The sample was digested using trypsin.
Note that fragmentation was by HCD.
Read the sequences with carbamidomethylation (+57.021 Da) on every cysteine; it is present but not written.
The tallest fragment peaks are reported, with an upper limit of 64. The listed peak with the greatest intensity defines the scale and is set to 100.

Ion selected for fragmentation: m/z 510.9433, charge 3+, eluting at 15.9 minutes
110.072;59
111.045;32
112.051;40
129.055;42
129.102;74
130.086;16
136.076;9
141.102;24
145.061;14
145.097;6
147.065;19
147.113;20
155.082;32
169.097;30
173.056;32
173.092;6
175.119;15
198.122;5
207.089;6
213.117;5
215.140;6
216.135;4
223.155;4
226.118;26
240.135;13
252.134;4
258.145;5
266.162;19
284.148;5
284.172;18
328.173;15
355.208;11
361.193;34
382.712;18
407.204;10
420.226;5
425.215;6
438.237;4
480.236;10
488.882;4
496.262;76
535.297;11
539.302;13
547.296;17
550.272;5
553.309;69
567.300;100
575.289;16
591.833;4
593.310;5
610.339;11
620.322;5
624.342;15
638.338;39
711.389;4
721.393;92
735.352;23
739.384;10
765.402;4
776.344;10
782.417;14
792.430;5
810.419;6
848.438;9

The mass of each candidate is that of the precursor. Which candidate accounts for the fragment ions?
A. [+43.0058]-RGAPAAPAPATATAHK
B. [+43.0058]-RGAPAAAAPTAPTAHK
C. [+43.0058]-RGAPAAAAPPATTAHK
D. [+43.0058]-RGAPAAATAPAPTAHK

D fits best. Matches (b and y ions) = 7 for A, 10 for B, 8 for C and 14 for D.

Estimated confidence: almost certain
Labelled peaks: y1 at 147.113 | y2 at 284.172 | y3 at 355.208 | y5 at 553.309 | y6 at 624.342 | y7 at 721.393 | y8 at 792.430 | b3 at 328.173 | b4(2+) at 213.117 | b5 at 496.262 | b6 at 567.300 | b7 at 638.338 | b8 at 739.384 | b9 at 810.419 | y1-H2O at 129.102 | y1-NH3 at 130.086 | y2-H2O at 266.162 | y5-H2O at 535.297 | b6-NH3 at 550.272 | b7-H2O at 620.322 | b8-H2O(2+) at 361.193 | a6 at 539.302 | a7 at 610.339 | a8 at 711.389 | AP-CO internal at 141.102 | AT-CO internal at 145.097 | AT-H2O internal at 155.082 | AP internal at 169.097 | AT internal at 173.092 | GAP internal at 226.118 | APA internal at 240.135 | PTAH internal at 407.204 | PAPTA internal at 438.237 | PAPTAH internal at 575.289 | imm H at 110.072